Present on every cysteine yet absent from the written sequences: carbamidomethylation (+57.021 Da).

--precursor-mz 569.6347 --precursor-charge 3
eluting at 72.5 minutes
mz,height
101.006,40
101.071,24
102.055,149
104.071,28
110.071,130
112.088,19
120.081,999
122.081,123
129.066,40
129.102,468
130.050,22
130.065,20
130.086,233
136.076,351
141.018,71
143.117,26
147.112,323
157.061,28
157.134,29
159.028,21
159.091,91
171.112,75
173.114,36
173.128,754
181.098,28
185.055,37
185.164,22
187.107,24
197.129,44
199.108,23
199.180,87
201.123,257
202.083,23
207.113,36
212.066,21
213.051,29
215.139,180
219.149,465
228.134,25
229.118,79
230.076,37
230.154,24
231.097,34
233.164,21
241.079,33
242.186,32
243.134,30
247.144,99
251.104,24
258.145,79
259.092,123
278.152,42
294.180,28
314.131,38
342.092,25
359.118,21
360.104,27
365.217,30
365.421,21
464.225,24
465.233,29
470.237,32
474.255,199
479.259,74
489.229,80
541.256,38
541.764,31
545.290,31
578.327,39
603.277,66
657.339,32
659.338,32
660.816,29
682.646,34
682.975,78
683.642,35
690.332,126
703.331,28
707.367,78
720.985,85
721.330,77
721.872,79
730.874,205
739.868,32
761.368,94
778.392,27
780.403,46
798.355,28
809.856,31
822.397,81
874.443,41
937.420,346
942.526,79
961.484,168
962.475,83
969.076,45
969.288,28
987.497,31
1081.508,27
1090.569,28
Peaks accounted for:
  102.055 imm. E
  120.081 imm. F
  129.102 y1-H2O
  130.086 y1-NH3
  147.112 y1
  219.149 a2
  229.118 y4-NH3++
  247.144 b2
  258.145 y2-H2O
  314.131 internal SEP
  474.255 y4
  545.290 y10++
  657.339 b12-NH3++
  690.332 y6
  707.367 b13-H2O++
  721.872 y13-H2O++
  730.874 y13++
  761.368 y7
  780.403 y14++
  874.443 y8
  961.484 y9
Shortlist: {"FVEEIKSIASEPTEK": "near certain, 99%"}
Modified residues: none | Formula: C76H123N17O27 | Theoretical neutral mass: 1705.8774 Da | Error: +2.8 ppm | Bonds covered: 9 of 14 | From protein: Integrin alpha-1 (ITGA1, P56199) | Position in protein: 323-337 | Observed mass: 1705.882 Da

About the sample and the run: Taxon: Homo sapiens. Sample conditions: method: Q Exactive, LC-MS/MS. The enzyme used for digestion was trypsin. Fragmentation by HCD.